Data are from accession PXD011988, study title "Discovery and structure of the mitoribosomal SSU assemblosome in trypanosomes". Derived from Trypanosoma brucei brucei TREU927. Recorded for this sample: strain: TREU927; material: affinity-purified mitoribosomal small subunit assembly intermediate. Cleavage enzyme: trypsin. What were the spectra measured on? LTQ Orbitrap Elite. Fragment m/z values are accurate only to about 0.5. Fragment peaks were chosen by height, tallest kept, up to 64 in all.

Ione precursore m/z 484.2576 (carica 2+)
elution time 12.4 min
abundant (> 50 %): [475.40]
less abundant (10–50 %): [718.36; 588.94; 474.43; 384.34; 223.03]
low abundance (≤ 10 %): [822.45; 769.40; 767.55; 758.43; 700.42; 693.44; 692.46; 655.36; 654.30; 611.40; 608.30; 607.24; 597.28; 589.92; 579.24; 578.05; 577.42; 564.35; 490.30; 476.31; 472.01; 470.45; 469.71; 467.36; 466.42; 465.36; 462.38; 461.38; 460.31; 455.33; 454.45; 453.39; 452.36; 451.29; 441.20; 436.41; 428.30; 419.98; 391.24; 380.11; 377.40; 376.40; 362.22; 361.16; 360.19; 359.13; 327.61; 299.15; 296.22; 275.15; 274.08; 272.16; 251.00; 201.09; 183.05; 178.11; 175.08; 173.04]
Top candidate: EAIGHVWR (0.99)
Modifications: none
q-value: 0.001
Matched peaks: 475.40 [prec-H2O²⁺], 384.34 [y6²⁺], 460.31 [y3], 654.30 [y5], 361.16 [y2], 607.24 [b6], 327.61 [y5²⁺], 597.28 [y4], 201.09 [b2], 655.36 [y5+i], 299.15 [y4²⁺], 461.38 [y3+i], 608.30 [b6+i], 362.22 [y2+i]